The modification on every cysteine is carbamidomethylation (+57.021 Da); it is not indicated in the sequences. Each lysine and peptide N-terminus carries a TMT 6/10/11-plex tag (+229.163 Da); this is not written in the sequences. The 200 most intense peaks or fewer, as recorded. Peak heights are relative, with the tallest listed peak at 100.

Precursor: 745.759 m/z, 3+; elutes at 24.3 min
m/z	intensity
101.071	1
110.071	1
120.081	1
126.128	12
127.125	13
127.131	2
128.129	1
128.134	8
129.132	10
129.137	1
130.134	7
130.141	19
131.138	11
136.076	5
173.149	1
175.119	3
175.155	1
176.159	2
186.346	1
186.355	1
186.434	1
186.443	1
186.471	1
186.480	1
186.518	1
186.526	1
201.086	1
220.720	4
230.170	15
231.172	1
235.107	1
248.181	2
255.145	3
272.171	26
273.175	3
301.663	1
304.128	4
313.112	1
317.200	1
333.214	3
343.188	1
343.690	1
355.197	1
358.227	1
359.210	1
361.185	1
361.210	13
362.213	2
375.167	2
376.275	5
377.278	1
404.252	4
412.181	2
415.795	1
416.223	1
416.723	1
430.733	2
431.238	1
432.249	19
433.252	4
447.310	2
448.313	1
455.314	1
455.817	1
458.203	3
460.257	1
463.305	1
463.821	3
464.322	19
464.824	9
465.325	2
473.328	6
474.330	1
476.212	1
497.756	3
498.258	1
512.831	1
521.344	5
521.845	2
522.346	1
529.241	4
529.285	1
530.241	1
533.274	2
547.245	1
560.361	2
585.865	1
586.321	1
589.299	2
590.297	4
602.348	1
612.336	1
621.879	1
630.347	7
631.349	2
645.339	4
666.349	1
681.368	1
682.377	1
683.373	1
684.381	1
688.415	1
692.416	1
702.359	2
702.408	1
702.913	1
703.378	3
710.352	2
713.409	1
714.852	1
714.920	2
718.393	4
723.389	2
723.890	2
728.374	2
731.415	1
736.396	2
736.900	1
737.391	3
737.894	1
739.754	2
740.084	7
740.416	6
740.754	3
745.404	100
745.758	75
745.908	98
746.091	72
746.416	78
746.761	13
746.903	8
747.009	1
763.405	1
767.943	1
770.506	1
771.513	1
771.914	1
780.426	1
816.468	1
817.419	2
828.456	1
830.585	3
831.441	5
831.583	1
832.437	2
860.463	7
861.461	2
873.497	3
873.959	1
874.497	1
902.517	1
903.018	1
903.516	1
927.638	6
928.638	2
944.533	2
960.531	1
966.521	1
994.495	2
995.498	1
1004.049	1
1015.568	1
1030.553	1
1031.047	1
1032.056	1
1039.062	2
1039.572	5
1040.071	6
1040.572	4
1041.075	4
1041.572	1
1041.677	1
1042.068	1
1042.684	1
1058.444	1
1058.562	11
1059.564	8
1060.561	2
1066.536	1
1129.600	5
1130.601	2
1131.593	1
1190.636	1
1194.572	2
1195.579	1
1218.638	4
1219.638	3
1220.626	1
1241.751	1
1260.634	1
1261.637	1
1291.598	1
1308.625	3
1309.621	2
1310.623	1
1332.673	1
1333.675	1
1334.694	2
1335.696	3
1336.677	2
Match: SDGTIQYAENPPKK
Posterior probability: 0.98
Calculated monoisotopic mass: 2234.2515 Da
Matched intensity: 37%
Protein match: Alpha-1,4-glucan:maltose-1-phosphate maltosyltransferase (glgE, A0ABX6NFE2)
Species: Oceanidesulfovibrio marinus
Stretches of unproven order: G3-T4, P12-K13
Peak identities: 101.071 imm. Q | 126.128 tag reporter | 127.125 tag reporter | 127.131 tag reporter | 128.129 tag reporter | 128.134 tag reporter | 129.132 tag reporter | 129.137 tag reporter | 130.134 tag reporter | 130.141 tag reporter | 131.138 tag reporter | 136.076 imm. Y | 230.170 tag ion | 231.172 tag ion M+1 | 317.200 b1 | 376.275 y1 | 377.278 y1 M+1 | 412.181 internal AENP | 415.795 y3²⁺ | 464.322 y4²⁺ | 464.824 y4²⁺ M+1 | 465.325 y4²⁺ M+2 | 512.831 y5-NH3²⁺ | 521.344 y5²⁺ | 521.845 y5²⁺ M+1 | 522.346 y5²⁺ M+2 | 585.865 y6²⁺ | 590.297 b4 | 702.913 y8²⁺ | 703.378 b5 | 739.754 parent-H2O³⁺ | 740.084 parent-NH3³⁺ | 740.416 parent-NH3³⁺ M+1 | 740.754 parent-NH3³⁺ M+2 | 745.758 parent³⁺ | 746.091 parent³⁺ M+1 | 830.585 y3 | 831.441 b6 | 831.583 y3 M+1 | 902.517 y12²⁺ | 903.018 y12²⁺ M+1 | 903.516 y12²⁺ M+2 | 927.638 y4 | 928.638 y4 M+1 | 994.495 b7 | 995.498 b7 M+1 | 1041.677 y5 | 1042.684 y5 M+1 | 1194.572 b9 | 1195.579 b9 M+1 | 1241.751 y7 | 1291.598 b10-NH3 | 1308.625 b10 | 1309.621 b10 M+1 | 1310.623 b10 M+2

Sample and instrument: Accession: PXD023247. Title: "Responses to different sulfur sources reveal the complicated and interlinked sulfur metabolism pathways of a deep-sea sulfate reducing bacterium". Sample from Oceanidesulfovibrio marinus. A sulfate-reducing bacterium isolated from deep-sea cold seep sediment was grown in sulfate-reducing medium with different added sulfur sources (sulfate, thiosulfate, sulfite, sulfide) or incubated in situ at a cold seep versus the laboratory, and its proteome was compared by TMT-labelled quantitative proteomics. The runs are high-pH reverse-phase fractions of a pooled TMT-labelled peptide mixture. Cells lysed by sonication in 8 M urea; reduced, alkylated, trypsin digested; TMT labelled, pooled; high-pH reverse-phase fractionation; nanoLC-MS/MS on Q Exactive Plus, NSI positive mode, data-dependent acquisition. Sample conditions: run type: fraction series; strain: CS1; material: cells. The peptides come from proteins digested with trypsin. Peptides were fragmented with HCD and the spectra were recorded on Q Exactive Plus.